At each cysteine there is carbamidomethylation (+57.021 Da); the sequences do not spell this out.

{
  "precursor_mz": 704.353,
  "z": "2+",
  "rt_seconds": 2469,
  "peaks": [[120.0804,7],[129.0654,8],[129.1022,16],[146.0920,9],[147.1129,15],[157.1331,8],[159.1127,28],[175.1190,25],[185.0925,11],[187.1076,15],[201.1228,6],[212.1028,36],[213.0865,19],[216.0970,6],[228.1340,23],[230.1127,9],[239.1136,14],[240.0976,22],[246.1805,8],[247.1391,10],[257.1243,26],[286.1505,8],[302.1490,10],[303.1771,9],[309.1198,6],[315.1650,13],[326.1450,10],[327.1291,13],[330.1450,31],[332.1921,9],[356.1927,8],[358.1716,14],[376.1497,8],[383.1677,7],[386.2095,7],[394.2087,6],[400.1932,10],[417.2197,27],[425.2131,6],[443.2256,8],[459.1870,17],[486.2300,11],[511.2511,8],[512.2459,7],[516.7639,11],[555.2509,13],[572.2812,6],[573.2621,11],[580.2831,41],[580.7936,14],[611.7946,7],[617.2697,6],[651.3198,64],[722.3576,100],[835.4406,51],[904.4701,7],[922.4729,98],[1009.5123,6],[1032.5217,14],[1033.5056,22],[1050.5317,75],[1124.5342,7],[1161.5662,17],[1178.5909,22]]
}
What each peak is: 722.3576: y6; 922.4729: y8; 1050.5317: y9; 651.3198: y5; 835.4406: y7; 580.2831: y4; 212.1028: b2-18; 417.2197: y3; 257.1243: int QQ; 175.1190: y1; 228.1340: int VQ; 1178.5909: y10; 1033.5056: y9-17; 1161.5662: y10-17; 580.7936: y10-18^2; 358.1716: b3; 1032.5217: y9-18; 555.2509: b5-18; 516.7639: y9-18^2; 486.2300: b4; 573.2621: b5; 400.1932: y3-17; 303.1771: y2; 230.1127: b2; 356.1927: int VQQ; 286.1505: y2-17; 443.2256: int VQQS; 904.4701: y8-18; 201.1228: int SL; 216.0970: int QS
Sequence: (carb)-SVQQSLAAYNQR
Confidence: confident
Alternative assignments: none
Mods: carbamylation on the N-terminus
Calculated monoisotopic mass: 1406.6902 Da
Matched intensity: 68%
Bond coverage: 10 of 11
Protein: Programmed cell death 6-interacting protein (PDCD6IP, Q8WUM4)
Precursor neutral mass: 1406.691 Da
Residues whose order the peaks leave open: S1-V2

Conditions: The biological source of the sample is Homo sapiens. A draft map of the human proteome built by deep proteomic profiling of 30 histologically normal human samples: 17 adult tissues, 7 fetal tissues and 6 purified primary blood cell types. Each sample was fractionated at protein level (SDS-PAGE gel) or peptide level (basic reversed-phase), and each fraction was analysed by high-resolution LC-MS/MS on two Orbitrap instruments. Recorded for this sample: clinical group: histologically normal; time: adult; material: monocytes; extract: basic reversed-phase peptide fractionation; method: basic reversed-phase fractionation, LTQ Orbitrap Elite; fraction: 16. These are HCD spectra.